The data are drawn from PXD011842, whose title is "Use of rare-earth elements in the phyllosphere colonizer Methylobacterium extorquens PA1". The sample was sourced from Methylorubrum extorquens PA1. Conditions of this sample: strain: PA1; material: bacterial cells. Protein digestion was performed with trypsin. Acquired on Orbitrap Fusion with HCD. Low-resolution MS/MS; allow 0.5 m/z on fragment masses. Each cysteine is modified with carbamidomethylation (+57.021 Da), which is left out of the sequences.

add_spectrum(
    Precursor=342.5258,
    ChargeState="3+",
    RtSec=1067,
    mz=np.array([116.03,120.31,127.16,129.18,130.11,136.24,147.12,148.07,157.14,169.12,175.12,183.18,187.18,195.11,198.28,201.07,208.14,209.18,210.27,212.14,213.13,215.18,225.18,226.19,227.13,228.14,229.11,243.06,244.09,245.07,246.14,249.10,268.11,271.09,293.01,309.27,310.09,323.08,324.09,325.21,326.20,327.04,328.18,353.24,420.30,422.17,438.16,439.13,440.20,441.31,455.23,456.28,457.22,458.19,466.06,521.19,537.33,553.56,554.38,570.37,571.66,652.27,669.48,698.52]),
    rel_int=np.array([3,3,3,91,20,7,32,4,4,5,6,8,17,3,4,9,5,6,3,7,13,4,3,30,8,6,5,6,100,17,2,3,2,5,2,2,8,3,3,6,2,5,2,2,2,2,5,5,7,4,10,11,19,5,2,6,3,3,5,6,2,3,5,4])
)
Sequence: IDVKNPDPK
Confidence in the match: confident
Close rivals: n/a
Modified residues: none; Formula: C45H76N12O15; Precursor neutral mass: 1024.556 Da
Fragment matches: 129.18 [y1-H2O], 147.12 [y1], 201.07 [a2], 226.19 [y2-H2O], 244.09 [y2], 456.28 [y4 or b4], 457.22 [y8^2]